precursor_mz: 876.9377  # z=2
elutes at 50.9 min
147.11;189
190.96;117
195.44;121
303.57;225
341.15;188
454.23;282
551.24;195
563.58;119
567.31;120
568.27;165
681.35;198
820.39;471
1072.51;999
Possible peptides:
* DPTNPFRFPNIGVEK plus a sodium ion in place of a proton (+21.982 Da), site not determined	weak
Precursor neutral mass: 1751.861 Da
Labelled peaks:
y1	147.11
y4	454.23
y5	567.31
y6	681.35
b9	1072.51

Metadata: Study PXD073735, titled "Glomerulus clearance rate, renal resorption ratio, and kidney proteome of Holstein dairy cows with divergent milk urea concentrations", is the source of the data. The sample derives from Bos taurus. Sample conditions: strain: German Holstein; material: kidney cortex and medulla; medium: total mixed ration, 15% crude protein. Cleavage enzyme: trypsin. The mass spectrometer used for acquisition was Q Exactive HF.